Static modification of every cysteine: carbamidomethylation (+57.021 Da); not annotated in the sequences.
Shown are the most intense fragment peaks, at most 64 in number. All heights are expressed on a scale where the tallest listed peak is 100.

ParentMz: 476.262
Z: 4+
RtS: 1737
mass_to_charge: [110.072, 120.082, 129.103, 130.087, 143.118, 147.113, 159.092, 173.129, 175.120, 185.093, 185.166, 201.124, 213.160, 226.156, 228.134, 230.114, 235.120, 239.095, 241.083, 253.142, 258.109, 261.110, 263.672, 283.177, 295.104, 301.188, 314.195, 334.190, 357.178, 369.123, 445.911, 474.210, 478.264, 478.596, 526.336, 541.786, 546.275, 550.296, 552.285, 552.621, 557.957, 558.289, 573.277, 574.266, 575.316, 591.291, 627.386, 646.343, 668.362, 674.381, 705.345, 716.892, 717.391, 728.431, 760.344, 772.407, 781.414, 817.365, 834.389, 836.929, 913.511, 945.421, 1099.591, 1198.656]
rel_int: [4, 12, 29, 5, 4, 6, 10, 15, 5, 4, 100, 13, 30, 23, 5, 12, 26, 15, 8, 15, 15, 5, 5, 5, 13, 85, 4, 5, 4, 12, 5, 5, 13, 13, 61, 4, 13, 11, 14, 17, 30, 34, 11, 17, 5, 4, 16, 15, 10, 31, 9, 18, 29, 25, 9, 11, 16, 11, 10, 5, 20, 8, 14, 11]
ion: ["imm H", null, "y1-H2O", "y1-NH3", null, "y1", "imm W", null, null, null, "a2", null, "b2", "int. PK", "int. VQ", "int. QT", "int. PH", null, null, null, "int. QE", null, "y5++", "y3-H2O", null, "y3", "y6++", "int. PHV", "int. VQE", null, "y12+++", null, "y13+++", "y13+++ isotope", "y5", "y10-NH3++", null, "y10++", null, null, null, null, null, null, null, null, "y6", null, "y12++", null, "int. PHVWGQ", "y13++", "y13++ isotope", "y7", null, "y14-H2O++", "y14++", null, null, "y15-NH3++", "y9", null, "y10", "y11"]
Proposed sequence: LVQEPHVWGQTTPKPGK (prob. 0.99)
PTMs: none
Molecular formula: C87H136N24O24
Theoretical neutral mass: 1901.0159 Da
Matched intensity: 65%
Protein's organism: Homo sapiens

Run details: The specimen is from Homo sapiens. Acquired with HCD fragmentation.